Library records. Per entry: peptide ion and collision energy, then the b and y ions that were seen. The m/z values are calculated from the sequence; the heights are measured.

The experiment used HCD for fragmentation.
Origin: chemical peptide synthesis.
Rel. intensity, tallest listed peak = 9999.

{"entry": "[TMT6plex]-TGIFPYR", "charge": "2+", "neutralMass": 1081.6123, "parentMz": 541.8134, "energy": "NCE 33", "mz_values": [175.119,331.218,338.182,388.239,435.235,501.323,582.303,648.392,695.388,745.445,752.409,908.508], "intensity_values": [9999,1600,200,1200,1300,5698,900,7797,200,400,1400,1600], "annotation": ["y1","b1","y2","b2","y3","b3","y4","b4","y5","b5","y6","b6"]}

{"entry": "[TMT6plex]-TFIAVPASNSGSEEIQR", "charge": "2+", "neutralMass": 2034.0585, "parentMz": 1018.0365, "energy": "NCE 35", "mz_values": [175.119,303.178,331.218,416.262,478.286,545.304,591.370,662.407,761.476,818.400,905.432,929.566,1019.475,1106.507,1177.544,1274.597,1373.666,1444.703,1557.787,1704.855,1860.954], "intensity_values": [1500,300,2800,900,4599,900,5200,9599,3999,500,500,100,300,600,600,9999,1600,2700,900,700,200], "annotation": ["y1","y2","b1","y3","b2","y4","b3","b4","b5","y7","y8","b7","y9","y10","y11","y12","y13","y14","y15","y16","b16"]}

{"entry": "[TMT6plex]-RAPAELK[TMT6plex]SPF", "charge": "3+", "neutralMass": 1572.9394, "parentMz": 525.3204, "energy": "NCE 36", "mz_values": [166.086,193.639,229.158,263.139,277.684,313.203,350.171,377.724,386.271,434.266,457.308,612.895,625.398,656.411,707.429,754.441,820.513,867.525,949.556,1117.646], "intensity_values": [600,1800,400,9999,400,800,1999,4099,1700,1000,700,3401,700,2199,2700,2900,1600,1300,500,500], "annotation": ["y1","b1^2","b2^2","y2","b3^2","b4^2","y3","b5^2","b1","b6^2","b2","b7^2","b4","b8^2","y4","b5","y5","b6","y6","y8"]}

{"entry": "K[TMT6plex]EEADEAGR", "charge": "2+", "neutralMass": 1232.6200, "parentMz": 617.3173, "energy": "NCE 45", "mz_values": [175.119,232.140,303.178,432.220,487.308,547.247,616.350,618.284,687.387,747.327,802.414,876.369,931.457], "intensity_values": [8798,1700,7001,9999,4199,900,4199,3200,1899,2300,7499,900,1400], "annotation": ["y1","y2","y3","y4","b2","y5","b3","y6","b4","y7","b5","y8","b6"]}

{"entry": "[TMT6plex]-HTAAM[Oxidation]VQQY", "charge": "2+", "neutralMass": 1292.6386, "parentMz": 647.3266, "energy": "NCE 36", "mz_values": [182.081,305.679,310.140,367.229,379.197,428.731,468.277,492.760,539.314,556.790,610.351,757.386,856.455,984.513], "intensity_values": [1400,5898,700,1400,9999,1000,1500,500,2500,200,6699,6098,2400,1300], "annotation": ["y1","b4^2","y2","b1","b5^2","b6^2","b2","b7^2","b3","b8^2","b4","b5","b6","b7"]}

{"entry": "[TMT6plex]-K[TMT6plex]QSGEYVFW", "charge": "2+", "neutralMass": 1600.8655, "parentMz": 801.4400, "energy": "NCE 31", "mz_values": [205.097,352.166,430.274,494.795,576.327,587.428,625.861,699.395,715.487,988.583,1151.646,1250.714,1397.783], "intensity_values": [1000,1700,100,2800,7797,200,9999,4799,100,500,700,900,200], "annotation": ["y1","y2","b4^2","b5^2","b6^2","b1","b7^2","b8^2","b2","b5","b6","b7","b8"]}

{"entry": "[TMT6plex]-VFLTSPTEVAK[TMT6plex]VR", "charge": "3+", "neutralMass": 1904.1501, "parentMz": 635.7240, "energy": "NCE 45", "mz_values": [175.119,274.187,329.239,351.745,401.279,465.800,476.307,516.324,564.851,589.391,608.367,631.445,658.890,690.439,702.482,715.432,777.471,788.967,801.551,866.026,874.524,930.593,975.571,1031.641,1104.614,1128.694,1203.682,1215.726,1274.719,1316.774,1429.858,1576.926], "intensity_values": [6000,900,8998,300,1300,200,9999,200,1700,5200,800,600,400,3200,1500,500,2500,200,1800,100,400,1000,400,1000,400,2800,100,1400,300,1400,400,200], "annotation": ["y1","y2","b1","y4^2","y5^2","y6^2","b2","y7^2","y8^2","b3","y9^2","y3","y10^2","b4","y4","y11^2","b5","y12^2","y5","b12^2","b6","y6","b7","y7","b8","y8","b9","y9","b10","y10","y11","y12"]}

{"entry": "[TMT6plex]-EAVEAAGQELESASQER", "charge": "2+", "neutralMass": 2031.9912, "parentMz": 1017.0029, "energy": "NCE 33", "mz_values": [175.119,304.162,359.213,430.250,519.252,529.318,590.289,658.361,677.321,729.398,800.435,806.364,857.457,919.448,985.515,1048.491,1114.558,1176.549,1227.642,1233.571,1304.608,1356.684,1375.645,1443.716,1504.687,1514.754,1603.756,1674.793,1858.887], "intensity_values": [4499,500,9701,9999,1800,7597,1000,9398,4899,6498,6000,1400,2400,4099,3200,2099,4099,600,1899,6201,4299,2500,6098,500,5000,400,1800,2800,500], "annotation": ["y1","y2","b1","b2","y4","b3","y5","b4","y6","b5","b6","y7","b7","y8","b8","y9","b9","y10","b10","y11","y12","b11","y13","b12","y14","b13","y15","y16","b16"]}